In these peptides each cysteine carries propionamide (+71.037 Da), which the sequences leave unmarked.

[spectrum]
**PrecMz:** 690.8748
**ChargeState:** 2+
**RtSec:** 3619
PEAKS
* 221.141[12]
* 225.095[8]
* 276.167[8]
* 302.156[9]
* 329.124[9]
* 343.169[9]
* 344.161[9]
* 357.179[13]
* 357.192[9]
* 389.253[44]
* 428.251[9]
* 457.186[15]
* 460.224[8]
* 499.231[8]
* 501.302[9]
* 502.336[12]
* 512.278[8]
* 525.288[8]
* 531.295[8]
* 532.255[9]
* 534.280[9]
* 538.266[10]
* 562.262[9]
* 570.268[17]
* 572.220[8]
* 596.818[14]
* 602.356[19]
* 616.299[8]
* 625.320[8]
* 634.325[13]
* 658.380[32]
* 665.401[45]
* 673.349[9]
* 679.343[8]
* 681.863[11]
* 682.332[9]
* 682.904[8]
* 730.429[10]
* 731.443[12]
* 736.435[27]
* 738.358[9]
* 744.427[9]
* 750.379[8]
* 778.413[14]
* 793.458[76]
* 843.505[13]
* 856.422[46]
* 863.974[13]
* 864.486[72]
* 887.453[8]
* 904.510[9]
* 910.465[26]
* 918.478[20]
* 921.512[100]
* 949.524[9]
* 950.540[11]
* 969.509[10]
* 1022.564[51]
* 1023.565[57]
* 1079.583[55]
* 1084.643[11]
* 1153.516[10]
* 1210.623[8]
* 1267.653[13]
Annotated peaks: 921.512 = y9+; 793.458 = y7+; 864.486 = y8+; 1023.565 = y10+ iso1; 1079.583 = y11+; 1022.564 = y10+; 665.401 = y5+; 389.253 = y3+; 736.435 = y6+; 570.268 = b7-H2O+; 596.818 = y12-H2O++; 1267.653 = y13+; 634.325 = y13++; 502.336 = y4+; 681.863 = precursor-H2O++; 302.156 = b3+; 625.320 = y13-H2O++; 1210.623 = y12+; 499.231 = b6-H2O+; 531.295 = y11-H2O++; 276.167 = y2+; 460.224 = b5+
Ranked matches:
1) IGMGTGAGAYILTR (very strong, 99%)
Formula: C60H101N17O18S; Monoisotopic mass: 1379.7231 Da; Error: +8.6 ppm; Explained intensity: 57%; Cleavages seen: 12 of 13; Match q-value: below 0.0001; Precursor neutral mass: 1379.735 Da

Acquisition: This one is from Homo sapiens. Sample details: material: cerebral cortex; clinical group: Alzheimer disease; extract: sarkosyl-insoluble fraction. Protein cleavage by trypsin. MS instrument: timsTOF Pro.